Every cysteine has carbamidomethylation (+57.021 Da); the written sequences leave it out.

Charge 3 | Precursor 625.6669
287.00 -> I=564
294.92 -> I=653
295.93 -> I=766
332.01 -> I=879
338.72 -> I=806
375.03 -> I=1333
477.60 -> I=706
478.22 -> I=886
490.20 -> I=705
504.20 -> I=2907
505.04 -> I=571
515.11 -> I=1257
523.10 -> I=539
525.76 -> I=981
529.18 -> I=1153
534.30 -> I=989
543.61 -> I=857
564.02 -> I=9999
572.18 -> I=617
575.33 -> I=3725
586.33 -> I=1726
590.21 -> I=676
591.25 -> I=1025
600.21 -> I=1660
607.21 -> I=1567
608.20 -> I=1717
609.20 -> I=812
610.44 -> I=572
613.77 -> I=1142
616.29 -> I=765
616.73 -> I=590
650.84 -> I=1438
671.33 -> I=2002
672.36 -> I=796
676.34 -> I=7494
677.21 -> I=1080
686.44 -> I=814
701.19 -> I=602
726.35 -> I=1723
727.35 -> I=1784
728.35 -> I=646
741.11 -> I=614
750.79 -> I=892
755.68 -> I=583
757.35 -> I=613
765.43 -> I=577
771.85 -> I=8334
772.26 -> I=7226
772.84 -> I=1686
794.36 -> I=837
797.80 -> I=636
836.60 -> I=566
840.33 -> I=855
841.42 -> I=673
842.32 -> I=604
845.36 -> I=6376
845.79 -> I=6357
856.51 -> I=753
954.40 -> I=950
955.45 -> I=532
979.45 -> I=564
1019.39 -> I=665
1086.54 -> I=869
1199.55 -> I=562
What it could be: {"GKPDIVFVDDITAESLR": "high"}
Modified residues: none
Formula: C83H135N21O28
Calculated monoisotopic mass: 1873.9785 Da
Mass error: +0.2 ppm
Share of listed intensity explained: 34%
Cleavages seen: 9 of 16
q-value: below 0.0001
Observed mass: 1873.979 Da
Order not fixed by the main ion series: G1-K2, P3-F7, L16-R17
Labelled peaks: y6+ at 676.34, y15++ at 845.36, y5+ at 575.33, y4+ at 504.20, b11++ at 600.21, b12++ at 650.84, y3+ at 375.03, y6+ iso1 at 677.21, b11-H2O++ at 591.25, b14++ at 750.79, b10+ at 1086.54, b10++ at 543.61, b15++ at 794.36, b13++ at 686.44, y6++ at 338.72, b8+ at 856.51, y9+ at 1019.39, b7+ at 757.35, y4+ iso1 at 505.04, b11+ at 1199.55

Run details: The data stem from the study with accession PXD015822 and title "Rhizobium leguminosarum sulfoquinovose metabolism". Taxonomy: Rhizobium cf. leguminosarum. Conditions of this sample: material: whole cell lysate; treatment: sulfoquinovose. Digest: trypsin. Run on LTQ Orbitrap Elite, fragmented with CID. Low-resolution MS/MS; allow 0.5 m/z on fragment masses.